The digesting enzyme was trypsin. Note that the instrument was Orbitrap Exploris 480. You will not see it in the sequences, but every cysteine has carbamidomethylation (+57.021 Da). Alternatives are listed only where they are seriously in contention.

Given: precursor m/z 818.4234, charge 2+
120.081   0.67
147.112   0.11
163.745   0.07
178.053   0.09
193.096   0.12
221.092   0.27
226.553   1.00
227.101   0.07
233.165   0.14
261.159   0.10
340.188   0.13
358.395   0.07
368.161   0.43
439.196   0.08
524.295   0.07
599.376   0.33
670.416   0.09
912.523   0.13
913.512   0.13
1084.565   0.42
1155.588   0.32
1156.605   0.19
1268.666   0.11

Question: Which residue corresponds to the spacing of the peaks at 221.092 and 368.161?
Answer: Observed 147.069, residue mass 147.068, matched to phenylalanine (F).

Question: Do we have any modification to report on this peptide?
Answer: No, there is none to report.

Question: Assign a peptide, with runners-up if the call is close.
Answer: GYFLAGDGANAPELLK, 99%

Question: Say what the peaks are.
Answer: 147.112 y1, 599.376 y5, 670.416 y6, 912.523 y9, 1084.565 y11, 1155.588 y12, 1268.666 y13, 221.092 b2, 368.161 b3, 193.096 a2, 227.101 int. PE, 233.165 int. FL-CO, 261.159 int. FL, 340.188 int. PEL, 120.081 immonium F

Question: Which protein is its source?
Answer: ABC transporter substrate-binding protein (ENT78_05190, A0A7V4KD42, Fervidobacterium pennivorans), residues 239 to 254.